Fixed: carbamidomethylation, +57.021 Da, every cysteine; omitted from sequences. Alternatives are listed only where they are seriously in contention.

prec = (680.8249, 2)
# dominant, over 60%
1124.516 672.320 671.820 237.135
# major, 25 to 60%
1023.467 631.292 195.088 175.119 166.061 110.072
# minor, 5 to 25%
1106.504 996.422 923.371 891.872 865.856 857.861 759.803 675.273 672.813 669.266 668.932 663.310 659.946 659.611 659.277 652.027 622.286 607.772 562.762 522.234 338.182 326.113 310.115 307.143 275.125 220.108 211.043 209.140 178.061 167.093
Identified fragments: {"y2 +CK": 307.143, "y8": 1023.467, "y9 +T": 1124.516, "y9 2+": 562.762, "y10 2+ +H": 631.292, "b2 +VH": 237.135, "b3 +T": 338.182, "b10 2+": 607.772, "y9-H2O": 1106.504, "y10-H2O 2+": 622.286, "a2": 209.140, "prec-H2O 2+": 671.820, "imm H": 110.072, "prec-H2O 2+ M+1": 672.320}
Candidates: {"VHTGERPYNCK": 0.99}
Mods: only the fixed ones
Formula: C57H89N19O18S
Calculated monoisotopic mass: 1359.6354 Da
Precursor error: -0.1 ppm
Intensity explained: 58%
Observed mass: 1359.635 Da
Residues whose order the peaks leave open: G4-N9

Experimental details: Sample source (organism): Homo sapiens. Recorded for this sample: strain: U2OS; material: cells; method: Q Exactive HF; fraction: F2. Enzyme: trypsin. Fragmentation technique: HCD.